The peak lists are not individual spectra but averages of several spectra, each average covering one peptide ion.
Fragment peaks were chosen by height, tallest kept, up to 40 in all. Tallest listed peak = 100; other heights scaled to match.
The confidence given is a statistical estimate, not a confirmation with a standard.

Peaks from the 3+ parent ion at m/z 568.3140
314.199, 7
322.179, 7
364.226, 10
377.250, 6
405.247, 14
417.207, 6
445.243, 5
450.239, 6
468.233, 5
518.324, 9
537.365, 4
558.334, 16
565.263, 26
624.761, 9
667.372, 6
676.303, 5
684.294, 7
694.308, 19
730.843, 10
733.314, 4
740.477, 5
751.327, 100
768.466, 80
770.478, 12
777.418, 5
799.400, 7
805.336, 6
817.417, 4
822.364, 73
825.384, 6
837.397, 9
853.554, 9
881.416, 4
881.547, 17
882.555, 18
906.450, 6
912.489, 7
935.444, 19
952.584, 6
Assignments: 322.179 = y2; 450.239 = y3; 565.263 = y4; 694.308 = y5; 751.327 = y6; 822.364 = y7; 935.444 = y8; 468.233 = y8²⁺; 364.226 = b3; 558.334 = b5; 768.466 = b7; 881.547 = b8; 952.584 = b9; 676.303 = y5-H2O; 733.314 = y6-H2O; 805.336 = y7-NH3; 740.477 = a7; 853.554 = a8; 405.247 = int. PPPL; 445.243 = int. LHPP; 518.324 = int. PPPLL; 882.555 = b8 iso1
Proposed peptides:
* LLHPPPLLAGEDQFR, high
Modified residues: none
Elemental formula: C79H123N21O21
Calculated monoisotopic mass: 1701.9202 Da
Bonds covered: 9 of 14
Residues whose order the peaks leave open: L1-H3, P6-L7, F14-R15

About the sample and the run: Sample origin: Zea mays. Ions fragmented via CID.